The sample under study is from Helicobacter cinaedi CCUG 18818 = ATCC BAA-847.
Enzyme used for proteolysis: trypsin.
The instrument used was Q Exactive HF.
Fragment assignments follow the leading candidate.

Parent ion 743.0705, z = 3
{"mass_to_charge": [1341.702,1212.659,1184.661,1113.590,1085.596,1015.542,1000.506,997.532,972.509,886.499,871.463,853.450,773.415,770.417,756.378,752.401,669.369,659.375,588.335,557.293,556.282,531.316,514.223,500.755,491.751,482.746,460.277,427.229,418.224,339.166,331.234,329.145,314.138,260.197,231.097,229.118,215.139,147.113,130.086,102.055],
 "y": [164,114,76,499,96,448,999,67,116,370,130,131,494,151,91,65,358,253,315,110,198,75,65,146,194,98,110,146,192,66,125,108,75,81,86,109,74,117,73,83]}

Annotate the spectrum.
| m/z | ion |
|---|---|
| 1000.51 | b9 |
| 1113.59 | b10 |
| 773.42 | y8 |
| 1015.54 | y10 |
| 886.50 | y9 |
| 669.37 | b6 |
| 588.34 | y6 |
| 659.38 | y7 |
| 556.28 | b5 |
| 491.75 | b9-H2O²⁺ |
| 1341.70 | b12 |
| 770.42 | b7 |
| 500.76 | b9²⁺ |
| 427.23 | b8-H2O²⁺ |
| 853.45 | b8-H2O |
| 871.46 | b8 |
| 331.23 | y3 |
| 147.11 | y1 |
| 972.51 | a9 |
| 1212.66 | b11 |
| 460.28 | y4 |
| 229.12 | internal-VE |
| 329.15 | internal-QEA |
| 1085.60 | a10 |
| 231.10 | internal-TE |
| 102.06 | imm(E) |
| 260.20 | y2 |
| 1184.66 | a11 |
| 531.32 | y5 |
| 215.14 | internal-IT |
| 130.09 | y1-NH3 |
| 997.53 | y10-H2O |
| 752.40 | b7-H2O |

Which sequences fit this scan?
ARQEAITTELVEINAGAEAIK, almost certain

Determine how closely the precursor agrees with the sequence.
The error is +1.8 ppm, given a calculated m/z of 743.0691.

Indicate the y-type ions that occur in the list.
y1, y2, y3, y4, y5, y6, y7, y8, y9 and y10.